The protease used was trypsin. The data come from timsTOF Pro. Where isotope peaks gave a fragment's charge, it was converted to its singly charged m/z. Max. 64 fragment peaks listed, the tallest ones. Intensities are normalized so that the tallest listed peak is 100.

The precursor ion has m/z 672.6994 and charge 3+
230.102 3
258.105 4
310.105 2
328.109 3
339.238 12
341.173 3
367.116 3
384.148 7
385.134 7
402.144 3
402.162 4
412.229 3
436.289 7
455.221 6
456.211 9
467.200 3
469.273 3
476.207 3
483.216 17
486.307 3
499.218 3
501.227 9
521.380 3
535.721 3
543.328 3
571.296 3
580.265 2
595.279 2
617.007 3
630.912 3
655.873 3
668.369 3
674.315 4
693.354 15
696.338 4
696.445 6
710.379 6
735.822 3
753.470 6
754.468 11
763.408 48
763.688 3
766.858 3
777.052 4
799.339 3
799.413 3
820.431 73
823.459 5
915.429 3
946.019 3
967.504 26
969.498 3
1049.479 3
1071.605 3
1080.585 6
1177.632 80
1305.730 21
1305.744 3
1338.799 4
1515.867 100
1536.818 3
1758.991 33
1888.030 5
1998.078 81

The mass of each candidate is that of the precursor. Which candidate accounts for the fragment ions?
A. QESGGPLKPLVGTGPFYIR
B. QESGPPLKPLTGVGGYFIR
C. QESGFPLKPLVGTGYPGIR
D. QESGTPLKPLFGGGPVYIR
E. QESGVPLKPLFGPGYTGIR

Answer: E
b and y ions that find a matching peak: 4 for A, 6 for B, 6 for C, 4 for D and 12 for E.

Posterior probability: 99%
Fragment matches: 258.105 b(2); 328.109 b(3)-NH3; 339.238 PLK internal; 384.148 b(4)-H2O; 385.134 b(4)-NH3; 402.162 b(4); 436.289 PLKP internal; 483.216 b(5)-H2O; 486.307 KPLF internal; 501.227 b(5); 580.265 b(6)-H2O; 693.354 b(7)-H2O; 696.445 PLKPLF internal; 763.408 y(7); 820.431 y(8); 967.504 y(9); 1080.585 y(10); 1177.632 y(11); 1305.730 y(12); 1515.867 y(14); 1758.991 y(17); 1888.030 y(18)